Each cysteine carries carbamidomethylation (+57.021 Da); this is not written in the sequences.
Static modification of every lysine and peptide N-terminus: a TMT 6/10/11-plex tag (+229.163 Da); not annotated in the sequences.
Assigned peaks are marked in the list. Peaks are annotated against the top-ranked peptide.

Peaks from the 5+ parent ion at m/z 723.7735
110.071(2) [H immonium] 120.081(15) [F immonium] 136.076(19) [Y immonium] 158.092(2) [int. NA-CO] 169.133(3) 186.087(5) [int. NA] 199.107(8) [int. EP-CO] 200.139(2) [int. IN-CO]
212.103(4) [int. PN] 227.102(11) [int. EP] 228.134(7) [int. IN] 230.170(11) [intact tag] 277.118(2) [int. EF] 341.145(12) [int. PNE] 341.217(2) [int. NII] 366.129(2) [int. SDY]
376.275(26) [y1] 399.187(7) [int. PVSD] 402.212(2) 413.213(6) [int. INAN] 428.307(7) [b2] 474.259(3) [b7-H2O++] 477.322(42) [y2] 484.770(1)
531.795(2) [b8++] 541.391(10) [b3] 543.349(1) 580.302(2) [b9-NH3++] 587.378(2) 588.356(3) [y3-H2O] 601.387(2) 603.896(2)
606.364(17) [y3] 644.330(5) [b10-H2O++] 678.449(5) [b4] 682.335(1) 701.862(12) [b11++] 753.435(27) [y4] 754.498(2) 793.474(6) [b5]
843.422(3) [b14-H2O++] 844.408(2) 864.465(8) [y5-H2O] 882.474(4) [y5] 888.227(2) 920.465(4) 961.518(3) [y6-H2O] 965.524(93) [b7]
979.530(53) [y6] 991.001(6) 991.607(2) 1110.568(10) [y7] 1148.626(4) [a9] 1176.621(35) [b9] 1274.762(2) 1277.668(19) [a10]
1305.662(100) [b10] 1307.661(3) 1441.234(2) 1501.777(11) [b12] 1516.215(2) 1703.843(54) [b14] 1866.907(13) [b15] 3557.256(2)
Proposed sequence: VVLHDGDPNEPVSDYINANIIMPEFETK - 99%
Calculated mass: 3613.8380 Da; Mass error: -1.9 ppm; Matched intensity: 94%; Cleavages seen: 19 of 27; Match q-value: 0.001; Protein: Tyrosine-protein phosphatase non-receptor type 11 (PTPN11, Q06124); Position in protein: 290-317

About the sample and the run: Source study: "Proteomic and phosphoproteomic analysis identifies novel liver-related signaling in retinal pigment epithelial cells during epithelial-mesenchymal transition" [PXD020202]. The specimen is from Homo sapiens. The sample: strain: hiPSC-derived retinal pigment epithelium (from IMR-90 fibroblast iPSCs); material: cells. Digested with trypsin. Mass spectrometer: Q Exactive. Processing: isotope clusters collapsed and converted to charge 1; other peaks left as measured.